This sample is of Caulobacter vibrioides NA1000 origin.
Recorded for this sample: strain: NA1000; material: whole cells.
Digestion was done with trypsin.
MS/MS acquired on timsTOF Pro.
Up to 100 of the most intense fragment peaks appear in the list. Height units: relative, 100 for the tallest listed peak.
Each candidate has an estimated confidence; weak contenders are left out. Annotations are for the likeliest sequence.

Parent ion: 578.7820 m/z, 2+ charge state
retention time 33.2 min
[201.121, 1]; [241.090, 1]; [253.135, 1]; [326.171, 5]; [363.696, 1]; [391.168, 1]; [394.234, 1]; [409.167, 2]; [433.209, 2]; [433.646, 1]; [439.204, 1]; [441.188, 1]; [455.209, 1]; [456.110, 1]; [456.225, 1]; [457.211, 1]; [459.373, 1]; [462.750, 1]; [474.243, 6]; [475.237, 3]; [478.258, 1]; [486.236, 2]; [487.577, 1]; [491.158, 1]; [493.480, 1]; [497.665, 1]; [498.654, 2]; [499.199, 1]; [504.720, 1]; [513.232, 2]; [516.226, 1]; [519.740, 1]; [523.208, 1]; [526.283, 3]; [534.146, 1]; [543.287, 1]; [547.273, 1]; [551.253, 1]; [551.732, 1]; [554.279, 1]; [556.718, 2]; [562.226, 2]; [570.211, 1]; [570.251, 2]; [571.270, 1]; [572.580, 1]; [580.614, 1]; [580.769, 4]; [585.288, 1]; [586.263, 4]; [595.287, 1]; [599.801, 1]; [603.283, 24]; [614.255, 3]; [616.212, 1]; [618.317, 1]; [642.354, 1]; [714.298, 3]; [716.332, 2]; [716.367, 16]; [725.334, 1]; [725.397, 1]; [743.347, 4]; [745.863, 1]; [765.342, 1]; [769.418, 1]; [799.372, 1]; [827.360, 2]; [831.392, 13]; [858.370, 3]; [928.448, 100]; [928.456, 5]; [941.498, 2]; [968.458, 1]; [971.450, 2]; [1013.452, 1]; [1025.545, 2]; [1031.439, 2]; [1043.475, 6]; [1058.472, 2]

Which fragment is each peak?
[(474.243, "y5"), (603.283, "y6 +E"), (716.367, "y7 +I"), (831.392, "y8 +D"), (928.448, "y9 +P"), (1043.475, "y10 +D"), (326.171, "b3 +LDP"), (554.279, "b5 +DI"), (457.211, "y5-NH3"), (586.263, "y6-NH3"), (513.232, "y10-H2O^2"), (201.121, "a2"), (526.283, "a5")]

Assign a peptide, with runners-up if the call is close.
LDPDIENGAGR - confident

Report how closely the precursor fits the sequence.
We calculate m/z 578.7833, so the error is -2.2 ppm.

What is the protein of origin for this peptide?
Uncharacterized protein (CCNA_01480, A0A0H3C815), residues 123 to 133.